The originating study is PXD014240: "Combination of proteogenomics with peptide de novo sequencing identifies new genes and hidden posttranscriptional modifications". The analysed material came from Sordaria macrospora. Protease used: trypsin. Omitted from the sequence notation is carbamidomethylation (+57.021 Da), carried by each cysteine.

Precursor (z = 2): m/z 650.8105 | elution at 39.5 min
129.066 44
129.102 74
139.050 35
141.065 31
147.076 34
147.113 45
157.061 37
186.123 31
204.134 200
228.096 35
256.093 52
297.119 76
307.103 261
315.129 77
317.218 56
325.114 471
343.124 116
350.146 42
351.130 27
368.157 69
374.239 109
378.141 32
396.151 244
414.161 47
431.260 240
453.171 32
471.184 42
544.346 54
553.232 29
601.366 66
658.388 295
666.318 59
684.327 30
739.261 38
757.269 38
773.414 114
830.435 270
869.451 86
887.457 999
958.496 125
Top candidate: (-17.03)-QGSSAGGDGGLGGLGK
Estimated confidence: confident
Formula: C52H85N17O22; Theoretical neutral mass: 1299.6055 Da; Matched intensity: 85%; Bonds covered: 13 of 15; From protein: Pigment biosynthesis protein Ayg1 (SMACR_06814, A0A8S8ZN73); Protein positions: 20-35; Taxon: Sordaria macrospora; Precursor neutral mass: 1299.606 Da
Ion assignments:
- y11+, 887.457
- b4-H2O+, 325.114
- y8+, 658.388
- y10+, 830.435
- b5-H2O+, 396.151
- y5+, 431.260
- y2+, 204.134
- y12+, 958.496
- b4+, 343.124
- y9+, 773.414
- y4+, 374.239
- y11-H2O+, 869.451
- a4+, 315.129
- y1-H2O+, 129.102
- y7+, 601.366
- y3+, 317.218
- y6+, 544.346
- b3+, 256.093
- b5+, 414.161
- y1+, 147.113
- int AG, 129.066
- b6+, 471.184
- b10-H2O+, 739.261
- b10+, 757.269
- a3+, 228.096
- b6-H2O+, 453.171
- y2-H2O+, 186.123
- a2+, 141.065